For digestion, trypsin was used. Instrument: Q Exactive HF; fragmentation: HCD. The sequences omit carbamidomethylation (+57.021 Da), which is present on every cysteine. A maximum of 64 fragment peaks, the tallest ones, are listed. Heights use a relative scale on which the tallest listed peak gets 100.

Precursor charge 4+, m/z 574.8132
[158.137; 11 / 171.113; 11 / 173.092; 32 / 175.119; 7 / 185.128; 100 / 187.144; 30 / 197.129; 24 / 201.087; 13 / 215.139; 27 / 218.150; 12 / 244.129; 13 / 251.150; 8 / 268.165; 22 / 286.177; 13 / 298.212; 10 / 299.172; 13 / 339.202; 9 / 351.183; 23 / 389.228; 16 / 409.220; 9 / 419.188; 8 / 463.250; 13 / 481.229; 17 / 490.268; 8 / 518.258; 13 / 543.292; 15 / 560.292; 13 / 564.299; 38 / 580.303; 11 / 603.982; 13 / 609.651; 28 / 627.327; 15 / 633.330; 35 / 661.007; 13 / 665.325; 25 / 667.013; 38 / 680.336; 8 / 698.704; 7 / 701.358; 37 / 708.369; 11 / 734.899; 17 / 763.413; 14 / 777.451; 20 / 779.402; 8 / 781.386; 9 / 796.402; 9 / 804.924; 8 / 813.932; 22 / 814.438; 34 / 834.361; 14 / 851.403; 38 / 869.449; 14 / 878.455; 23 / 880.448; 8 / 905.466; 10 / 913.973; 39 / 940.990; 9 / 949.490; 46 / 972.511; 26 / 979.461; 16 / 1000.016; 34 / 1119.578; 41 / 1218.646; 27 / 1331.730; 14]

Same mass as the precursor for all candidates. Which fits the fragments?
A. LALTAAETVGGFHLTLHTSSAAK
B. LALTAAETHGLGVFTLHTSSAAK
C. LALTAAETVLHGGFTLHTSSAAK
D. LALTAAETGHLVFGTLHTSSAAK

Best fit: D
Matched ions (b and y): 17 for A, 19 for B, 19 for C and 24 for D.

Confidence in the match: 99%
Peak identities:
| m/z | ion |
|---|---|
| 173.092 | TA internal |
| 185.128 | b2 |
| 187.144 | LT-CO internal |
| 197.129 | LT-H2O internal |
| 201.087 | AE internal |
| 215.139 | LT internal |
| 218.150 | y2 |
| 244.129 | TAA internal |
| 251.150 | HL internal |
| 268.165 | ALT-H2O internal |
| 286.177 | ALT internal |
| 298.212 | b3 |
| 351.183 | y7²⁺ |
| 409.220 | TGHL internal |
| 463.250 | y5 |
| 490.268 | y14³⁺ |
| 560.292 | y11²⁺ |
| 564.299 | y6 |
| 609.651 | y18³⁺ |
| 633.330 | y19³⁺ |
| 667.013 | y20³⁺ |
| 701.358 | y7 |
| 734.899 | y14²⁺ |
| 763.413 | y15²⁺ |
| 804.924 | y16-H2O²⁺ |
| 813.932 | y16²⁺ |
| 814.438 | y8 |
| 869.449 | y17-H2O²⁺ |
| 878.455 | y17²⁺ |
| 905.466 | y18-NH3²⁺ |
| 913.973 | y18²⁺ |
| 949.490 | y19²⁺ |
| 972.511 | y10 |
| 1000.016 | y20²⁺ |
| 1119.578 | y11 |
| 1218.646 | y12 |
| 1331.730 | y13 |